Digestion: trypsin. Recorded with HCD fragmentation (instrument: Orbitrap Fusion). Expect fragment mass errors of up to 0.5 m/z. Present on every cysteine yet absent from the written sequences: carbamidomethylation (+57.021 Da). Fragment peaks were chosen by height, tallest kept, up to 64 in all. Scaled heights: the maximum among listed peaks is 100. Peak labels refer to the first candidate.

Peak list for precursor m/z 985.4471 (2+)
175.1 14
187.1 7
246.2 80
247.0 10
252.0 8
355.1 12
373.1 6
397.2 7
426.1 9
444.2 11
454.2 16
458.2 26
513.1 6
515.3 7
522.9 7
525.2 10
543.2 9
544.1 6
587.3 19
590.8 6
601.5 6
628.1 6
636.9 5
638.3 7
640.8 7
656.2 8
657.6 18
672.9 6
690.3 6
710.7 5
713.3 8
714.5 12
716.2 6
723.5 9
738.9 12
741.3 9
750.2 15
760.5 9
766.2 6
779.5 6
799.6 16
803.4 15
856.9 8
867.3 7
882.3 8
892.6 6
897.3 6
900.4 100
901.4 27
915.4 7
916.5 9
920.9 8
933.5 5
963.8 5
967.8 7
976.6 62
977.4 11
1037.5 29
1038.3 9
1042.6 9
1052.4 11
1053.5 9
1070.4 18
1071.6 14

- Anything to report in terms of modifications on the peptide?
  No modification to report.

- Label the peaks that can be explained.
  175.1: y1 | 187.1: b2 | 246.2: y2 | 355.1: b4-H2O | 373.1: b4 | 444.2: a5 | 454.2: b5-H2O | 458.2: y4 | 515.3: a6 | 525.2: b6-H2O | 543.2: b6 | 587.3: y5 | 638.3: b7-H2O | 656.2: b7 | 714.5: y12++ | 716.2: y6 | 799.6: y14++ | 803.4: y7 | 856.9: y15++ | 892.6: y16++ | 900.4: y8 | 901.4: y8 M+1 | 915.4: b9-H2O | 916.5: b9-NH3 | 920.9: y17++ | 933.5: b9 | 976.6: precursor-H2O++ | 1037.5: y9 | 1038.3: y9 M+1 | 1070.4: b10 | 1071.6: b10 M+1

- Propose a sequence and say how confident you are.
  1. EGADVAINYHPSEEPDAR: confident, 99%

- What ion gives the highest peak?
  m/z 900.4 is identified as y8, representing the last 8 residues (PSEEPDAR), charge 1+.

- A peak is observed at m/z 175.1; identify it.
  Ion: y1. m/z: 175.1. Corresponds to the last residue (R), charge 1+.

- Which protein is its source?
  SDR family oxidoreductase (N4G62_01790, A0ABU5LLE8, Sphingomonas sanguinis), residues 72 to 89.

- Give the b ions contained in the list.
  b2, b4, b6, b7, b9 and b10.